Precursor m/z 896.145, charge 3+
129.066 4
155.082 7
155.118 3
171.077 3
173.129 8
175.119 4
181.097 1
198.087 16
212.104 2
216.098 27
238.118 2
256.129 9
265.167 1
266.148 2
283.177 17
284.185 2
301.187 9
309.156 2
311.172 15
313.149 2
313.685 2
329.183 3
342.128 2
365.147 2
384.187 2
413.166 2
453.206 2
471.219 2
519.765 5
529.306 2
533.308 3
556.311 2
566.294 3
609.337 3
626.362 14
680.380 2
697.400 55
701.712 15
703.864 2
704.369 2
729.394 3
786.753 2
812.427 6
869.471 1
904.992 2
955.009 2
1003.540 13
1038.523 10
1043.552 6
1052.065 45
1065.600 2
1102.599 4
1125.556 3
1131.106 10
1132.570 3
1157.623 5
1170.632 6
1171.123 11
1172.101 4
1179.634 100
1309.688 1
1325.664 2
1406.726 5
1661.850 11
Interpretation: GASIPGTPPTAGRVVSLSPEDAPGPSLR
Match confidence: very strong, 99%
Chemical formula: C116H192N34O39; Share of listed intensity explained: 79%; Cleavages seen: 16 of 27; Measured neutral mass: 2685.413 Da
Fragment assignments: 129.066 -> b2 | 155.082 -> int. PG | 175.119 -> y1 | 198.087 -> b3-H2O | 216.098 -> b3 | 238.118 -> int. PGT-H2O | 256.129 -> int. PGT | 301.187 -> a4 | 311.172 -> b4-H2O | 313.685 -> y6 2+ | 329.183 -> b4 | 342.128 -> int. PED | 413.166 -> int. PEDA | 519.765 -> y10 2+ | 529.306 -> y5 | 566.294 -> b7-H2O | 609.337 -> y6-NH3 | 626.362 -> y6 | 680.380 -> y7-NH3 | 697.400 -> y7 | 703.864 -> y14-H2O 2+ | 704.369 -> y14-H2O 2+ isotope | 812.427 -> y8 | 955.009 -> y19 2+ | 1003.540 -> y20 2+ | 1038.523 -> y10 | 1043.552 -> y21-NH3 2+ | 1052.065 -> y21 2+ | 1102.599 -> y22 2+ | 1125.556 -> y11 | 1131.106 -> y23 2+ | 1171.123 -> y24-NH3 2+ | 1179.634 -> y24 2+ | 1325.664 -> y13 | 1406.726 -> y14-H2O

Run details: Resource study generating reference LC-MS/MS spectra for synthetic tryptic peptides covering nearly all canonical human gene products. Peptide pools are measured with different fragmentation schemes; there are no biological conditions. Sample conditions: run type: standard. Fragmentation mode: HCD. No biological sample was used; the peptides were synthesised.